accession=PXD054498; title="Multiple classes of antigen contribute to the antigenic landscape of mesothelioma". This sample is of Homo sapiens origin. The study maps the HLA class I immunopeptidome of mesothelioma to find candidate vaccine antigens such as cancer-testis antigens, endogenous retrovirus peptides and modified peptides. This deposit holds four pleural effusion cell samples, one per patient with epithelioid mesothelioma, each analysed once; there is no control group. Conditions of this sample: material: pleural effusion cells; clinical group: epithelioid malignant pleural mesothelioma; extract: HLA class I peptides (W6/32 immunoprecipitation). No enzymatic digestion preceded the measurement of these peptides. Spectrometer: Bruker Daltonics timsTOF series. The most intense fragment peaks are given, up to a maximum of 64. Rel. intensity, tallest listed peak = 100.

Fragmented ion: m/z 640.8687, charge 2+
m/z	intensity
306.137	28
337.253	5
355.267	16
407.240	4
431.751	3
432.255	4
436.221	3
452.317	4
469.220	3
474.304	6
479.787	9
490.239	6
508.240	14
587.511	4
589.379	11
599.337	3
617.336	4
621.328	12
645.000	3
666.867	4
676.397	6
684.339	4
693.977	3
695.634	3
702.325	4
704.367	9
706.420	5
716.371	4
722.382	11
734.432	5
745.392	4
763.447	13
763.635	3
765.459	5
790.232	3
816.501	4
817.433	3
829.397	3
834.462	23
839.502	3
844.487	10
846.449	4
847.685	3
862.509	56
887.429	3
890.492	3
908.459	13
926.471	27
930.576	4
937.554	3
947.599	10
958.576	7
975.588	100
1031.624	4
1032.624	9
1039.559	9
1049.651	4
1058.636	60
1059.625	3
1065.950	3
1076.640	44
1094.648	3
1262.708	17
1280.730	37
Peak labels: 306.137 y2+ +TW; 829.397 y7+; 926.471 y8+ +P; 1039.559 y9+ +L; 355.267 b3+ +KLL; 452.317 b4+ +P; 589.379 b5+ +H; 676.397 b6+ +S; 763.447 b7+ +S; 862.509 b8+ +V; 431.751 b8++; 975.588 b9+ +L; 1076.640 b10+ +T; 908.459 y8-H2O+; 337.253 b3-H2O+; 844.487 b8-H2O+; 958.576 b9-NH3+; 479.787 b9-NH3++; 1058.636 b10-H2O+; 1059.625 b10-NH3+; 947.599 a9+; 1280.730 p+; 508.240 internal PHSSV; 621.328 internal PHSSVL
Plausible peptides:
1. KLLPHSSVLTW, 0.99
PTMs: none | Precursor mass error: -4.7 ppm | Share of listed intensity explained: 71% | Backbone bonds with an ion: 9 of 10 | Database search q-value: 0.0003 | Source protein: Gamma-secretase-activating protein (GSAP, A4D1B5) | Species: Homo sapiens | Order not fixed by the main ion series: K1-L2